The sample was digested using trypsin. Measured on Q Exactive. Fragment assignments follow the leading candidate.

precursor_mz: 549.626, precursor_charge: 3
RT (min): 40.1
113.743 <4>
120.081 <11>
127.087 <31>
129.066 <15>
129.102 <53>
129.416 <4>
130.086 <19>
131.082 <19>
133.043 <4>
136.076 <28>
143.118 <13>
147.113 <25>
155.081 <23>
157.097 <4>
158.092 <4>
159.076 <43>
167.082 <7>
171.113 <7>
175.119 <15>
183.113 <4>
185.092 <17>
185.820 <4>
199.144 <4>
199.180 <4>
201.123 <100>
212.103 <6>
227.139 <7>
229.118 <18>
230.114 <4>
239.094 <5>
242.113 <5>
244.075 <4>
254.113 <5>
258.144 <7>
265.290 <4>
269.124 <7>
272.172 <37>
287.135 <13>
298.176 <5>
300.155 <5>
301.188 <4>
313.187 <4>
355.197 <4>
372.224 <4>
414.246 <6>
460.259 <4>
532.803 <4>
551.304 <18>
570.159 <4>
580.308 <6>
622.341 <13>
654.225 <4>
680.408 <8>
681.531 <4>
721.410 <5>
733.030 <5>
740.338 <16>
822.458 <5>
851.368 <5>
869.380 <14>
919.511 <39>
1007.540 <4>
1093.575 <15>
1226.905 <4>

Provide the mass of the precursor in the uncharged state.
Mass (neutral) 1645.856 Da, computed as (m/z − 1.00728) × 3.

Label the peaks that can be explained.
131.082 a2, 158.092 y1-NH3, 159.076 b2, 175.119 y1, 212.103 b3-H2O, 230.114 b3, 242.113 int(GPS), 269.124 b4-H2O, 272.172 y2, 287.135 b4, 298.176 int(PTV), 313.187 int(AAGL), 355.197 int(LGPS), 414.246 y4, 460.259 y9^2, 551.304 y5, 622.341 y6, 721.410 y7, 822.458 y8, 919.511 y9, 1093.575 y11

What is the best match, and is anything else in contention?
SAAGLGPSSPTVAHAAPR (high, 99%)

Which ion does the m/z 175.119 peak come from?
The peak at m/z 175.119 comes from y1, that is, the last residue (R), charge 1+.

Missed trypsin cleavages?
Missed cleavages: none.

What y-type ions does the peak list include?
y1, y2, y4, y5, y6, y7, y8, y9 and y11.